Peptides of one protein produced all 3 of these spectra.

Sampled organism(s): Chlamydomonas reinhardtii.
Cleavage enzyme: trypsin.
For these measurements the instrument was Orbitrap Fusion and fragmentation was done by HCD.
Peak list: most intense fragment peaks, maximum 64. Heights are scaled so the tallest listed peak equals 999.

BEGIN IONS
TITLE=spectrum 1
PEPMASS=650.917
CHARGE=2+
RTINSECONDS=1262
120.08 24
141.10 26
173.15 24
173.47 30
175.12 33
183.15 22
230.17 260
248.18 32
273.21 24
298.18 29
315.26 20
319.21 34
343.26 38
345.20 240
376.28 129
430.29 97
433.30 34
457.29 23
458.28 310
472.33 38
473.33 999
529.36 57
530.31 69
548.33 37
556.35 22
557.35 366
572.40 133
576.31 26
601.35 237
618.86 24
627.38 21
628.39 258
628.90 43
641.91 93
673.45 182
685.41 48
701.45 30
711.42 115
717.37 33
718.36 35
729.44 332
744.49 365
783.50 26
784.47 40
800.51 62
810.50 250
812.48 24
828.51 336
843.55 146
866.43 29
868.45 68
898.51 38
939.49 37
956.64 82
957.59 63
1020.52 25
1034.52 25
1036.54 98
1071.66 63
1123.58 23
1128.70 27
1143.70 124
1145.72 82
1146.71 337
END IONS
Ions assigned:
376.28: y1
473.33: y2
572.40: y3
673.45: y4
744.49: y5
843.55: y6
956.64: y7
345.20: b1
458.28: b2
557.35: b3
628.39: b4
729.44: b5
828.51: b6
711.42: b5-H2O
810.50: b6-H2O
430.29: a2
529.36: a3
800.51: a6
641.91: p-H2O^2+
298.18: internal TVP
230.17: intact tag
Suggested sequence: (tmt)-DLVATVPK(tmt)
Match confidence: 0.99

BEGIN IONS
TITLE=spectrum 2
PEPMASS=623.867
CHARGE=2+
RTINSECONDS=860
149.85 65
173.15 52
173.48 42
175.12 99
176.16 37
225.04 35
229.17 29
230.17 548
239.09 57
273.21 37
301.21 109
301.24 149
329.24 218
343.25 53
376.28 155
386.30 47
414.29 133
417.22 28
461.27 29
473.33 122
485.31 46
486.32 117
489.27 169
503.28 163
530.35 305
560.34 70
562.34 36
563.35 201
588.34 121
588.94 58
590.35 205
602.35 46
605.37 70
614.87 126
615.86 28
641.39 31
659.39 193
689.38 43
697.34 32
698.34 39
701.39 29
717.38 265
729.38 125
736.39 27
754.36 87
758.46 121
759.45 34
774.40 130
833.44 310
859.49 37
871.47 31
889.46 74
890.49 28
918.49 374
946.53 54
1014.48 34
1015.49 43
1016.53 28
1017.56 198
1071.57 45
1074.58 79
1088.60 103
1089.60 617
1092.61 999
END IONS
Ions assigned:
376.28: y1
473.33: y2
530.35: y3
659.39: y4
758.46: y5
918.49: y6
329.24: b1
489.27: b2
588.34: b3
717.38: b4
774.40: b5
641.39: y4-H2O
301.24: a1
461.27: a2
560.34: a3
689.38: a4
614.87: p-H2O^2+
230.17: intact tag
Suggested sequence: (tmt)-VC(cam)VEGPK(tmt)
Match confidence: 0.99

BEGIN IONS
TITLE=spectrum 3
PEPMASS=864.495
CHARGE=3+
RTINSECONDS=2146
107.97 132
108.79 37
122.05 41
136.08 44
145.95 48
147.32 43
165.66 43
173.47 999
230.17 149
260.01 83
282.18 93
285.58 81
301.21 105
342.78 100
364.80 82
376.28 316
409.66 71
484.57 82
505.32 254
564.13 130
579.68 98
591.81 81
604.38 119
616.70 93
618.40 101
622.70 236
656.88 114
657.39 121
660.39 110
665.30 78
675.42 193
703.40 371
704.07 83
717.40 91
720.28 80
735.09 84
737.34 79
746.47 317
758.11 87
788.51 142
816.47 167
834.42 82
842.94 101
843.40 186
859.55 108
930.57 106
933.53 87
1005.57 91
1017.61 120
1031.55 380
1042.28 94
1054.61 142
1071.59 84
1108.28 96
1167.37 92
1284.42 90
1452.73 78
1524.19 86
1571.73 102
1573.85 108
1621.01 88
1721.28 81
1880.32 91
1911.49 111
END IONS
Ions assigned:
376.28: y1
505.32: y2
604.38: y3
675.42: y4
746.47: y5
859.55: y6
1017.61: y8
717.40: b5
816.47: b6
1031.55: b8
282.18: internal PAI
136.08: imm Y
230.17: intact tag
Suggested sequence: (tmt)-LDSTAVSQPAIYVASLAAVEK(tmt)
Match confidence: 0.99

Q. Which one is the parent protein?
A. Malonyl-CoA:ACP transacylase (MAT) domain-containing protein (CHLRE_14g621650v5, A0A2K3CY26).

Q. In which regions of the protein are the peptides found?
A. DLVATVPK (63-70), VCVEGPK (89-95), LDSTAVSQPAIYVASLAAVEK (98-118).

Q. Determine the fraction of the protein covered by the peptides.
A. The covered part amounts to 36 of 349 residues (10%).